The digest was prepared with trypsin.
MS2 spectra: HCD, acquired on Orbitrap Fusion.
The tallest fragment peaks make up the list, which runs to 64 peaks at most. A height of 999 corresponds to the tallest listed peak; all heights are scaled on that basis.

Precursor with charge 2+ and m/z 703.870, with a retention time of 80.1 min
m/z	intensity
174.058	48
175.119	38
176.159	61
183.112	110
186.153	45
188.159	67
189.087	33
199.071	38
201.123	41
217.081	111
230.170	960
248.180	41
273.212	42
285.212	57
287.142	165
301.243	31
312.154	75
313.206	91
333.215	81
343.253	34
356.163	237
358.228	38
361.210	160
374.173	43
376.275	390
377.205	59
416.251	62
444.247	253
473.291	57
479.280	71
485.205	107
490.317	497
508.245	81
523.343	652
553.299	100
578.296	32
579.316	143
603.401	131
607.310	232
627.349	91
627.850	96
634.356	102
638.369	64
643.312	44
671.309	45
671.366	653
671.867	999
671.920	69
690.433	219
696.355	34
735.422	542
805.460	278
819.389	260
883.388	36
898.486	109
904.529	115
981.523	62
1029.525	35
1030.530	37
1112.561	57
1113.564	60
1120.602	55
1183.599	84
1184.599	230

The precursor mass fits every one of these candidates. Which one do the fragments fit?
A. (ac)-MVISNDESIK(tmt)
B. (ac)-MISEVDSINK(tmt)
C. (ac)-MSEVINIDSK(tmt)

(ac)-MISEVDSINK(tmt), labeled B. For the b and y ions, the match counts are 2 for A, 10 for B and 3 for C.

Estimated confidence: confident, 99%
Assigned peaks:
* 174.058 = b_1
* 230.170 = intact tag
* 287.142 = b_2
* 356.163 = b_3-H2O
* 374.173 = b_3
* 376.275 = y_1
* 473.291 = y_2-NH3
* 485.205 = b_4-H2O
* 490.317 = y_2
* 603.401 = y_3
* 690.433 = y_4
* 805.460 = y_5
* 904.529 = y_6
* 1120.602 = y_8
Probably mixed in: (tmt)-M(ox)MYPDFK(tmt)/2 at m/z 703.36, with b_2 508.245, y_2 523.343, y_3 638.369, b_3 671.309, y_4 735.422, b_5 883.388, y_5 898.486, y_6 1029.525